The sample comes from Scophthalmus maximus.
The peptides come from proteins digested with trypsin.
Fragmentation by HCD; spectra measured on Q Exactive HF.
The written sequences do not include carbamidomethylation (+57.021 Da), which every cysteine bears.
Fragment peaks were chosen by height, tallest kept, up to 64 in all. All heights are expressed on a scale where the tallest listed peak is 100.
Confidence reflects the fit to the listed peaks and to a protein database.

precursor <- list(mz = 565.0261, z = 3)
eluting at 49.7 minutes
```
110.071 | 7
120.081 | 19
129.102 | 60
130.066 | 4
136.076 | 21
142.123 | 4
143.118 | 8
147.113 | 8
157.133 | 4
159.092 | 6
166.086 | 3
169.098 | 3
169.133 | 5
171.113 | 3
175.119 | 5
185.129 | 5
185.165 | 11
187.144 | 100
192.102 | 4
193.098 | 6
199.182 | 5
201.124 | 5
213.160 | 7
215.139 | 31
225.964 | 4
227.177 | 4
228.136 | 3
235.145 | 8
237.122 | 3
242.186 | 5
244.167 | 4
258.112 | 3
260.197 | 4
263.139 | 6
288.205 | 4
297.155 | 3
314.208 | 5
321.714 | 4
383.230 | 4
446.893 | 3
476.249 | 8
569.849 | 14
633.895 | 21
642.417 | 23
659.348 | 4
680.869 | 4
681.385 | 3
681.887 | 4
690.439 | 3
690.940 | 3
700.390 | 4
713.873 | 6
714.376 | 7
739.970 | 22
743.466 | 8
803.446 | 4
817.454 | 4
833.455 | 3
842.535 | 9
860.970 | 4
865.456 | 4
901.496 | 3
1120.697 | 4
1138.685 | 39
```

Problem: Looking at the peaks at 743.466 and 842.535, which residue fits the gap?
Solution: The separation is 99.069, consistent with valine (V) at residue mass 99.068.

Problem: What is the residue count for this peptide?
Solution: Number of residues: 16.

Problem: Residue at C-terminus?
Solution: K (lysine).

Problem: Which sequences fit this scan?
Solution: TIVLKPAQVTPLTALK (0.85); alternatively TLVLKPAQVTPLTALK (0.15)
Leucine and isoleucine cannot be told apart here.

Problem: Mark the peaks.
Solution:
129.102: y1-H2O
147.113: y1
157.133: int(AL-CO)
169.098: int(PA)
185.129: int(AL)
185.165: int(IV-CO)
187.144: a2
201.124: int(VT)
213.160: int(IV)
215.139: b2
228.136: int(QV)
242.186: y2-H2O
260.197: y2
297.155: int(PAQ)
314.208: b3
321.714: y6²⁺
383.230: int(PLTA)
569.849: y11²⁺
633.895: y12²⁺
642.417: y6
690.439: y13²⁺
690.940: y13²⁺ iso1
739.970: y14²⁺
743.466: y7
842.535: y8
1138.685: y11

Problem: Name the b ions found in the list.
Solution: b2 and b3.

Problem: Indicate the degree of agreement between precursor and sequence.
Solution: Taking 565.0256 as the calculated m/z, the error equals +0.9 ppm.

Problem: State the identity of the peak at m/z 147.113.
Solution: m/z 147.113 is identified as y1, representing the last residue (K), charge 1+.